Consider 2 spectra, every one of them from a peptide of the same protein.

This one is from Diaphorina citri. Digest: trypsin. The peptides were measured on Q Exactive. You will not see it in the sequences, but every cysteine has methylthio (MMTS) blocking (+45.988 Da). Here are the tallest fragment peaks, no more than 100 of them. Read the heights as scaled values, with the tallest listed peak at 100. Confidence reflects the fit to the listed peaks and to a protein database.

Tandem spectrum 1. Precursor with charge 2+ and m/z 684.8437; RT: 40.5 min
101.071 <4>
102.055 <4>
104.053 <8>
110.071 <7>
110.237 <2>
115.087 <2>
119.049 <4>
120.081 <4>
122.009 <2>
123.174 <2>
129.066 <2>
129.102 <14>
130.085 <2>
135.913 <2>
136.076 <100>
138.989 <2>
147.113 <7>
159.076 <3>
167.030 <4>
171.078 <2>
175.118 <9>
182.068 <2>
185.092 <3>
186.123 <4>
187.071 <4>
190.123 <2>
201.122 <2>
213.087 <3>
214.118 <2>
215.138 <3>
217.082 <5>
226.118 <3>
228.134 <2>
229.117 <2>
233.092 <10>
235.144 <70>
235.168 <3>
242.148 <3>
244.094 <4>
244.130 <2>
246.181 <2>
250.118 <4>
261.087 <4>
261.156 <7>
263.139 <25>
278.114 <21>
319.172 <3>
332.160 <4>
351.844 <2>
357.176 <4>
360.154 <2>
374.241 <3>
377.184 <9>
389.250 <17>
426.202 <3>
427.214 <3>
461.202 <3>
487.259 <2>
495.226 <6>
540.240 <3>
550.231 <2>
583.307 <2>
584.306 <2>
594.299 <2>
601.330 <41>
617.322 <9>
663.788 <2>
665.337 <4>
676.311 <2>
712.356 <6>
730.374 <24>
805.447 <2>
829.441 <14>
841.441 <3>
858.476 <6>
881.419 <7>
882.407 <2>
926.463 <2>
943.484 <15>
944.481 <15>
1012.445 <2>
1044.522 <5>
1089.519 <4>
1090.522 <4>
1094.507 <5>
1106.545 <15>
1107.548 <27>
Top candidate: YVYNVEPDLTR [very high]
Labelled peaks: 102.055 imm. E, 136.076 imm. Y, 175.118 y_1, 185.092 PD-CO internal, 186.123 NV-CO internal, 201.122 VE-CO internal, 213.087 PD internal, 214.118 NV internal, 215.138 LT internal, 229.117 VE internal, 235.144 a_2, 250.118 YN-CO internal, 263.139 b_2, 278.114 YN internal, 357.176 y_6-NH3++, 377.184 VYN internal, 389.250 y_3, 426.202 b_3, 540.240 b_4, 584.306 y_5-NH3, 601.330 y_5, 712.356 y_6-H2O, 730.374 y_6, 829.441 y_7, 926.463 y_8-NH3, 943.484 y_8, 944.481 y_8 M+1, 1089.519 y_9-NH3, 1090.522 y_9-NH3 M+1, 1106.545 y_9

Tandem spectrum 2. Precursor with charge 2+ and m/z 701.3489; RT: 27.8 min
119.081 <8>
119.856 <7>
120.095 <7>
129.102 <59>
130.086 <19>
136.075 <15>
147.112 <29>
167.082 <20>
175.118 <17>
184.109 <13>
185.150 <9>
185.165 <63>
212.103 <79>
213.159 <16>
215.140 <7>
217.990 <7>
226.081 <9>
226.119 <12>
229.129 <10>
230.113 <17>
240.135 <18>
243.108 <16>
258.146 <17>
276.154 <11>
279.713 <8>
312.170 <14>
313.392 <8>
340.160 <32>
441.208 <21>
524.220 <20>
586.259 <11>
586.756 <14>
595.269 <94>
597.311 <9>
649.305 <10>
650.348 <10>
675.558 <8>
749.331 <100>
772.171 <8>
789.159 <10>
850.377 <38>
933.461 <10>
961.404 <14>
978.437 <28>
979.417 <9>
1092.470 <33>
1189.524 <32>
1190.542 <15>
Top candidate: IVPNQTPQCVEK [very high]
Labelled peaks: 129.102 y_1-H2O, 130.086 y_1-NH3, 147.112 y_1, 184.109 PN-CO internal, 185.165 a_2, 212.103 PN internal, 213.159 b_2, 226.119 PQ internal, 230.113 QT internal, 243.108 NQ internal, 258.146 y_2-H2O, 276.154 y_2, 340.160 PNQ internal, 441.208 PNQT internal, 524.220 y_4, 586.259 y_10-H2O++, 586.756 y_10-NH3++, 595.269 y_10++, 749.331 y_6, 850.377 y_7, 961.404 y_8-NH3, 978.437 y_8, 1092.470 y_9, 1189.524 y_10

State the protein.
LOW QUALITY PROTEIN: cytosolic non-specific dipeptidase-like (LOC103517370, A0A3Q0JA43).

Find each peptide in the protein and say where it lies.
IVPNQTPQCVEK (259-270), YVYNVEPDLTR (318-328).

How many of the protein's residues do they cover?
Of 400 residues, they cover 23 (6%).